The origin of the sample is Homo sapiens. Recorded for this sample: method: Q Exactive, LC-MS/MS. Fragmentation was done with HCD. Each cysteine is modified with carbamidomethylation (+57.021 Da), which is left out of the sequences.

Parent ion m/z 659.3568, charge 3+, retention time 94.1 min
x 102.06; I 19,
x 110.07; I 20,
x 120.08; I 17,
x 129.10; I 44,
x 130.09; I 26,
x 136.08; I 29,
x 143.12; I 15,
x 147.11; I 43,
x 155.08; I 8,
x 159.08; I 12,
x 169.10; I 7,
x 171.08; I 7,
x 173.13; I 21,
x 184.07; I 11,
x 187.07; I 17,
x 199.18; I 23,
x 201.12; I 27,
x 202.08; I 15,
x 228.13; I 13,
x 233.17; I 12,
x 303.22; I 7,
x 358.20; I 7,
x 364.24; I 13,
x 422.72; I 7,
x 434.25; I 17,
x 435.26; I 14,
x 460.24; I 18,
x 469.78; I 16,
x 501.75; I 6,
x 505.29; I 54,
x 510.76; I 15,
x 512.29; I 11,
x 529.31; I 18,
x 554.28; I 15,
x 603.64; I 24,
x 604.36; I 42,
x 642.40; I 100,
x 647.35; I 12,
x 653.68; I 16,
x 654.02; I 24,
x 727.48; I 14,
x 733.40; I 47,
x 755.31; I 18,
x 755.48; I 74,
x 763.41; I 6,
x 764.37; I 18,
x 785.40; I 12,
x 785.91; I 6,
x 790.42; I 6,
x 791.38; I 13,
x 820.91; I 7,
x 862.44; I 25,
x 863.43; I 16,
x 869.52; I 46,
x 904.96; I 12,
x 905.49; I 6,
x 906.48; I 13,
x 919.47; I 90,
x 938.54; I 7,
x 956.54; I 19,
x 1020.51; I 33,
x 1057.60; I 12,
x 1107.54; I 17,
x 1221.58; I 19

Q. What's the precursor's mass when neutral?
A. 1975.049 Da, i.e. (m/z − 1.00728) × 3.

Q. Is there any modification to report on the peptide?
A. No.

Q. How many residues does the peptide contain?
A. 18 residues.

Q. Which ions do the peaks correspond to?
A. y1 147.11 | y2 303.22 | y3 434.25 | y4 505.29 | y5 604.36 | y6 733.40 | y7 862.44 | y8 919.47 | y8(2+) 460.24 | y9 1020.51 | y9(2+) 510.76 | y10 1107.54 | y10(2+) 554.28 | y11 1221.58 | b2 201.12 | b5 529.31 | b6 642.40 | b7 755.48 | b8 869.52 | b8(2+) 435.26 | b9 956.54 | b10 1057.60 | y1-18 129.10 | y1-17 130.09 | y6-18(2+) 358.20 | y7-18(2+) 422.72 | y9-18(2+) 501.75 | b5-17 512.29 | b9-18 938.54 | b9-18(2+) 469.78 | b15-17(2+) 763.41 | b17-18(2+) 906.48 | a2 173.13 | a7 727.48 | precursor-17(3+) 653.68 | int. TG 159.08 | int. NS-18 184.07 | int. GE 187.07 | int. NS 202.08 | int. IN 228.13 | immonium E 102.06 | precursor-17(3+) isotope 654.02

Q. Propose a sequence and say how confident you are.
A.
- SLRTALINSTGEEVAMRK (very high)